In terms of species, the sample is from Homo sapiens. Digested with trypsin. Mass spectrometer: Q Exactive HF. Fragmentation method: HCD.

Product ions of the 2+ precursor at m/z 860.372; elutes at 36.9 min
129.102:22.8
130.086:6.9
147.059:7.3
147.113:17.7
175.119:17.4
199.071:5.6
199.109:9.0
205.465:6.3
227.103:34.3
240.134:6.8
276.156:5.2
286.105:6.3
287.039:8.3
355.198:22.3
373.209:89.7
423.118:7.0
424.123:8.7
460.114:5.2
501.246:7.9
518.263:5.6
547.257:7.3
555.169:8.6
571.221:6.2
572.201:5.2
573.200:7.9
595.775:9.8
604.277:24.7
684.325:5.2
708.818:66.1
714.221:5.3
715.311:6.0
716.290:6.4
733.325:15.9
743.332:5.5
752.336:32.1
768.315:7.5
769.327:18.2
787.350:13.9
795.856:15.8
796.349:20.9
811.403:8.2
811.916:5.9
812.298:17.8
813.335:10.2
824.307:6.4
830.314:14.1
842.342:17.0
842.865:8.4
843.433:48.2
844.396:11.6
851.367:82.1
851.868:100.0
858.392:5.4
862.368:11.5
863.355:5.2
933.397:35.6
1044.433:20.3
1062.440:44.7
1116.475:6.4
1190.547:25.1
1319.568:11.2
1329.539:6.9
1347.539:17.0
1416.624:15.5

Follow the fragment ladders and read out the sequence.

The precursor's neutral mass is 1718.729 Da, given m/z 860.372 and charge 2+.

Reading the y ions from the C-terminus, with water plus a proton (19.018) as the start:
y1 147.113: +128.095 = K
y2 276.156: +129.043 = E
y3 373.209: +97.053 = P
y4 547.257: +174.048 = C(+71.04)
y5 604.277: +57.020 = G
y6 733.325: +129.048 = E
y7 862.368: +129.043 = E
y8 933.397: +71.029 = A
y9 1062.440: +129.043 = E
y10 1190.547: +128.107 = K
y12 1416.624: +226.077 = tentatively E + P, order unknown
Step from the last y ion to MH+: 303.11 = a stretch that the mass alone does not identify

b series (read from the N-terminus; start 1.007, a proton):
b(n) 787.350: +786.343 = a stretch that the mass alone does not identify
b(n) 858.392: +71.042 = A
b(n) 1116.475: +258.083 = possibly E + E
b(n) 1347.539: +231.064 = tentatively C(+71.04) + G, order unknown
From: last b ion; to: whole peptide (MH+ - H2O); difference: 354.19 = a stretch that the mass alone does not identify

What the steps support is <gap 303.11><gap 226.077>KEAEEGC(pam)PEK; they leave the rest open.

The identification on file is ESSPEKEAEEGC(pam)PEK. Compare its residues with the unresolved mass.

ESS weighs 303.107, for the gap of 303.11.
PE weighs 226.095, for the gap of 226.077.
The peptide's calculated mass is 1718.731 Da.

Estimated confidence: 99%
Ions assigned: y1-H2O 129.102, y1-NH3 130.086, y1 147.113, b2-H2O 199.071, internal PE-CO 199.109, internal PE 227.103, y2 276.156, b3-H2O 286.105, y3-H2O 355.198, y3 373.209, y4 547.257, y10²⁺ 595.775, y5 604.277, internal PEKEAE 684.325, y12²⁺ 708.818, y6-H2O 715.311, y6-NH3 716.290, y6 733.325, y13-H2O²⁺ 743.332, y13²⁺ 752.336, b7-H2O 769.327, b7 787.350, y14²⁺ 795.856, p-H2O²⁺ 851.367, p-NH3²⁺ 851.868, b8 858.392, y7 862.368, y8 933.397, y9-H2O 1044.433, y9 1062.440, b10 1116.475, y10 1190.547, y11 1319.568, b12-H2O 1329.539, b12 1347.539, y12 1416.624